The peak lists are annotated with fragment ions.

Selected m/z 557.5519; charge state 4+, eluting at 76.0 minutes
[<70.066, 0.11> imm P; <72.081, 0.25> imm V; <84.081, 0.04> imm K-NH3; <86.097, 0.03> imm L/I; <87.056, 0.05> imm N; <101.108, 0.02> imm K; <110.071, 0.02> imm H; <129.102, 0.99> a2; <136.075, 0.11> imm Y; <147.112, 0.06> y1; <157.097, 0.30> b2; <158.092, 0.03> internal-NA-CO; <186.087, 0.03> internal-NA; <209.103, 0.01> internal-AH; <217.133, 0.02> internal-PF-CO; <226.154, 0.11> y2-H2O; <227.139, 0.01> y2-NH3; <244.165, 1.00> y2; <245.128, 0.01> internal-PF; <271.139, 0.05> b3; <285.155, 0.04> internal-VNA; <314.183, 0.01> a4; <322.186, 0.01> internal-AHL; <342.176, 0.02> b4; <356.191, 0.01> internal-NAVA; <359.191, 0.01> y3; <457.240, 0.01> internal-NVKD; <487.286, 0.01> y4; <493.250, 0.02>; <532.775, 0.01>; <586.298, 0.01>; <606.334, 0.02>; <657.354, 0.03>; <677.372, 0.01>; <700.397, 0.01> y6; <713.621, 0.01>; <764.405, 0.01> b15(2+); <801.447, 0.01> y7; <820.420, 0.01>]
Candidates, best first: {"GVNAVAHLASPFYVTNVKDPK": "strong"}
Molecular formula: C102H159N27O29
Monoisotopic mass: 2226.1797 Da
Error: -0.5 ppm
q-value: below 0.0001
Protein: D-lactaldehyde dehydrogenase (CNAG_02182, J9VN11)
Protein positions: 77-97
Species: Cryptococcus neoformans
Observed mass: 2226.178 Da
Order taken from the database: G1-V2, V5-V14, N16-V17

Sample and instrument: The sample derives from Cryptococcus neoformans VNI. Recorded for this sample: strain: clinical isolate 2807 (VNI); material: cytoplasmic protein extract of yeast cells; medium: minimal medium. Digestion of the proteins employed trypsin. Instrument of acquisition: Q Exactive HF.